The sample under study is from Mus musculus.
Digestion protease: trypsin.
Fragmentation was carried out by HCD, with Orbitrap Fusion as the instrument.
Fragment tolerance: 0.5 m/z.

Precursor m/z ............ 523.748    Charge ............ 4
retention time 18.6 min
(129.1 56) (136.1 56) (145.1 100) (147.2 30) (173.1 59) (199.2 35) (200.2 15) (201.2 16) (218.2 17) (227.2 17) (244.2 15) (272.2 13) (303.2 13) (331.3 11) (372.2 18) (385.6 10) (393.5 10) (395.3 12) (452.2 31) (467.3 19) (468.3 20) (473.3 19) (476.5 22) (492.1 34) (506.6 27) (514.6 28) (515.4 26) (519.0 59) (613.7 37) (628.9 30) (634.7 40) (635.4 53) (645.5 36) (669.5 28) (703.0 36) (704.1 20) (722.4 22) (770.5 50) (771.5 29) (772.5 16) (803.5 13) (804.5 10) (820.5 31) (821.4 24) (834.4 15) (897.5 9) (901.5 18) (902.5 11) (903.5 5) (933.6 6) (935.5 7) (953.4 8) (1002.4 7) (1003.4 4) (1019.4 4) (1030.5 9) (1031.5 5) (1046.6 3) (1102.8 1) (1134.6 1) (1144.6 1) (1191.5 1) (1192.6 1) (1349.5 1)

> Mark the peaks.
147.2: y1 +K, 218.2: y2 +A, 331.3: y3 +L, 468.3: y4 +H, 669.5: y6 +NS, 770.5: y7 +T, 901.5: y8 +M, 1030.5: y9 +E, 173.1: b2 +TA, 1191.5: b10, 129.1: y1-H2O, 201.2: y2-NH3, 897.5: b8-H2O, 145.1: a2, 393.5: y10+++ or b7++, 771.5: y7 isotope, 902.5: y8 isotope, 1031.5: y9 isotope

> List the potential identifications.
TAQDKIEEM[Oxidation]EMTNSHLAK [98%]

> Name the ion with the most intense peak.
For m/z 145.1, the assignment is a2: the first 2 residues (TA), charge 1+, minus CO.

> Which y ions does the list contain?
y1, y2, y3, y4, y6, y7, y8 and y9.

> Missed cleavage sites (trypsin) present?
The sequence shows 1: after K5.